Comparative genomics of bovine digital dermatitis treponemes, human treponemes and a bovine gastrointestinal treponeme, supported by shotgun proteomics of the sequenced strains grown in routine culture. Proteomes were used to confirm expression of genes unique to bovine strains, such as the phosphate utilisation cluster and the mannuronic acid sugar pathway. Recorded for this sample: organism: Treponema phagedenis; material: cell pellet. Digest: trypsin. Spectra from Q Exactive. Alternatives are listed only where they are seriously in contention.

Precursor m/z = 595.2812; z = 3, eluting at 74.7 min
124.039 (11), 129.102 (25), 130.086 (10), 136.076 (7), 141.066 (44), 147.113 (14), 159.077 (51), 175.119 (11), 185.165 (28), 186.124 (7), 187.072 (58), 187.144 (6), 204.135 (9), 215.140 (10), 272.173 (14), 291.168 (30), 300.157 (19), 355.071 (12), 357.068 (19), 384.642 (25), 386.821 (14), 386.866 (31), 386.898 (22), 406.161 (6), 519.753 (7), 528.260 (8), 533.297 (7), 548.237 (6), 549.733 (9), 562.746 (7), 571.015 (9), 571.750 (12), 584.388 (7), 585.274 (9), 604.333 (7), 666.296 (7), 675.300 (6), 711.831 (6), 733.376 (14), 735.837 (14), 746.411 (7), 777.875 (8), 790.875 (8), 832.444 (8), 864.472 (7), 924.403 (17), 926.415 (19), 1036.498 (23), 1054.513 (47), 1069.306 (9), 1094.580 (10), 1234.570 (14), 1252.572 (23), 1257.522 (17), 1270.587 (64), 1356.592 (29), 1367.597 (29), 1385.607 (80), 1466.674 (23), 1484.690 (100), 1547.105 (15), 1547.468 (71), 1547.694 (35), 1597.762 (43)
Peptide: GELVDTDALVEALESGK with a calcium ion in place of two protons (+37.947 Da) (unlocalised)
Confidence: 90%
Precursor neutral mass: 1782.822 Da
Identified fragments: y14 (1484.690), y13 (1385.607), y12 (1270.587), b2 (187.072), a2 (159.077), y15 (1597.762), y3 (291.168), y13-H2O (1367.597), y1-H2O (129.102), y12-H2O (1252.572), y14-H2O (1466.674), b3 (300.157), y1 (147.113), y7 (733.376), y1-NH3 (130.086), y2 (204.135), y11²⁺ (585.274), y8 (832.444), y15-NH3²⁺ (790.875), y6 (604.333), y2-H2O (186.124), y5 (533.297)